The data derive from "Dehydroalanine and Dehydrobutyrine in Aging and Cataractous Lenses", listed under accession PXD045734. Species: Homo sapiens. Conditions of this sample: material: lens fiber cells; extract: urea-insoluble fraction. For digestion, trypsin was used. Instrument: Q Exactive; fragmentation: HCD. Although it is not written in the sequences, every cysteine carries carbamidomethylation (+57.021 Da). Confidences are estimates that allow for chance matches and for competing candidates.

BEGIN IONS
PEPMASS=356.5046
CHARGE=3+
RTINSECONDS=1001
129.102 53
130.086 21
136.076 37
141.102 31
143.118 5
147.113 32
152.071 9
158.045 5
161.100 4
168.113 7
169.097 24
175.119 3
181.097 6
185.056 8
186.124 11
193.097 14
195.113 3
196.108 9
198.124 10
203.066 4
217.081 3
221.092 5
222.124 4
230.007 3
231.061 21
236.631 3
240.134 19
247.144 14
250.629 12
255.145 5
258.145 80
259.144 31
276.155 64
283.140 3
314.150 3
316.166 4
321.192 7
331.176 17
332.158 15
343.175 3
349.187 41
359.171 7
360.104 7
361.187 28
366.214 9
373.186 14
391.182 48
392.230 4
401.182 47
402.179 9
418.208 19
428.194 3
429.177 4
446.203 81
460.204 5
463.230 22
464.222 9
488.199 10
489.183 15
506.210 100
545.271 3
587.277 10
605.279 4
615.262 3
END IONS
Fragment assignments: y1-H2O+ 129.102, y1-NH3+ 130.086, imm Y 136.076, y1+ 147.113, b2-H2O+ 168.113, b2-NH3+ 169.097, b2+ 186.124, internal GY-CO 193.097, internal N(deam)D-CO 203.066, internal GY 221.092, internal N(deam)D 231.061, y2-H2O+ 258.145, y2+ 276.155, a3+ 321.192, b3-H2O+ 331.176, b3-NH3+ 332.158, b3+ 349.187, internal N(deam)DE 360.104, y3+ 391.182, b4-NH3+ 446.203, b4+ 463.230, y4-H2O+ 488.199, y4-NH3+ 489.183, y4+ 506.210, b5-NH3+ 545.271, y5+ 605.279
Assignment: KGYNVN(deam)DEK
Certainty: firm, 99%
Modified residues: deamidation on N6
Chemical formula: C45H70N12O18
Intensity explained: 67%
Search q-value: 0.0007
Source protein: Brain acid soluble protein 1 (BASP1, P80723)
Protein positions: 10-18
Species: Homo sapiens
Neutral mass: 1066.492 Da
Order taken from the database: K1-G2